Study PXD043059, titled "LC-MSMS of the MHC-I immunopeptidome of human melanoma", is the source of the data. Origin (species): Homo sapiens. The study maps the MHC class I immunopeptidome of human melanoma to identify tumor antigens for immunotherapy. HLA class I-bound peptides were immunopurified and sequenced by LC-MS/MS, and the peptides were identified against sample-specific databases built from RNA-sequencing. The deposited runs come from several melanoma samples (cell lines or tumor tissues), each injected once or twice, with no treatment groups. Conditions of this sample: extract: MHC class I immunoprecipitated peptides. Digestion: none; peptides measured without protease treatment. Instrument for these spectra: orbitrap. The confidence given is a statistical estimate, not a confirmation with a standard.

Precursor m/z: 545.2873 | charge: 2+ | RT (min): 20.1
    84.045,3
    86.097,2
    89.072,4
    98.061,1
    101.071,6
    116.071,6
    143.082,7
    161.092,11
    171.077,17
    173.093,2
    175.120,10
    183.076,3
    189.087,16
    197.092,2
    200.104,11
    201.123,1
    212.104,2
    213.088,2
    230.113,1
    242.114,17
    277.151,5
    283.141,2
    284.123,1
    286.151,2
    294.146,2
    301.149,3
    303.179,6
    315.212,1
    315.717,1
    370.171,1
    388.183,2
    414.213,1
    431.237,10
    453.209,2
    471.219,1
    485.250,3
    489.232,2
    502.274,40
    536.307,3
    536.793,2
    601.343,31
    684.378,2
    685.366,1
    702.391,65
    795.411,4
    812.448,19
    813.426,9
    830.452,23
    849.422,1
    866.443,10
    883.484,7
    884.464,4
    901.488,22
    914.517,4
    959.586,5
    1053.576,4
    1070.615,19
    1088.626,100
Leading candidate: STAQTVAQQR
How sure: 99%
Modified residues: none; Molecular formula: C43H76N16O17; Precursor error: +2.4 ppm; Bonds covered: 8 of 9; Protein match: Post-GPI attachment to proteins factor 6 (PGAP6, Q9HCN3); Taxon: Homo sapiens; Residues the ladder does not order: S1-T2
Labelled peaks: 84.045 imm Q-NH3, 101.071 imm Q, 161.092 a2, 171.077 b2-H2O, 173.093 internal TA, 175.120 y1, 189.087 b2, 200.104 internal AQ, 201.123 internal TV, 212.104 internal QT-H2O, 230.113 internal QT, 242.114 b3-H2O, 283.141 internal TAQ-H2O, 286.151 y2-NH3, 301.149 internal TAQ, 303.179 y2, 370.171 b4-H2O, 388.183 b4, 414.213 y3-NH3, 431.237 y3, 471.219 b5-H2O, 485.250 y4-NH3, 489.232 b5, 502.274 y4, 601.343 y5, 684.378 y6-H2O, 685.366 y6-NH3, 702.391 y6, 813.426 y7-NH3, 830.452 y7, 883.484 y8-H2O, 884.464 y8-NH3, 901.488 y8